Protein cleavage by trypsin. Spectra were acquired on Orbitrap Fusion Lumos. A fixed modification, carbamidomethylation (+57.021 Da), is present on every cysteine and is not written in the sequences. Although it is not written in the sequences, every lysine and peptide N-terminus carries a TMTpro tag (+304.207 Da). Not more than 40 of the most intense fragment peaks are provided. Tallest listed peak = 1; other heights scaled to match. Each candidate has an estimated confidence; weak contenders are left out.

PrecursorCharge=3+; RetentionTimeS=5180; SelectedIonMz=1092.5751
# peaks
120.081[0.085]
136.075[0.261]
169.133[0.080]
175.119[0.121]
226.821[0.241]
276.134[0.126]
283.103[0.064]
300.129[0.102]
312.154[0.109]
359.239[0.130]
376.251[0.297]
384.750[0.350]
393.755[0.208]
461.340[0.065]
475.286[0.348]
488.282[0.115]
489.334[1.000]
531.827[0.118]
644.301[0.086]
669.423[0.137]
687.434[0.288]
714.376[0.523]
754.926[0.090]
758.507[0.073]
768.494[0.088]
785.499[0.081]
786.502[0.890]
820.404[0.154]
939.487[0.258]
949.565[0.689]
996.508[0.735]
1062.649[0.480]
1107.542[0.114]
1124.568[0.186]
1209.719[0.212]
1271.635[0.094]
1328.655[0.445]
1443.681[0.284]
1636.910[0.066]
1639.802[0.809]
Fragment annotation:
120.08: imm. F
136.08: imm. Y
175.12: y1
276.13: int(FQ)
300.13: int(QNG)
312.15: int(PVD)
359.24: y3
376.25: b1
461.34: a2
488.28: y4
489.33: b2
644.30: int(PVDGFQ)
669.42: b4-H2O
687.43: b4
714.38: y6
758.51: a5
768.49: b5-H2O
786.50: b5
820.40: y15++
939.49: y8
949.57: b6
996.51: y9
1062.65: b7
1124.57: y10
1209.72: b8
1271.64: y11
1328.66: y12
1443.68: y13
1636.91: b12
1639.80: y15
Interpretation: AIPTVYLFQNGQPVDGFQGPQPEEAIR
P(correct): 0.99
Other candidates: none
Modified residues: only the fixed ones; Molecular formula: C143[13C]7H228N36[15N]2O44; Precursor mass error: +2.7 ppm; Explained intensity: 84%; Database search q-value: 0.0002; Stretches of unproven order: P3-T4, Q9-Q12, P13-V14, P20-Q21, P22-E23, A25-I26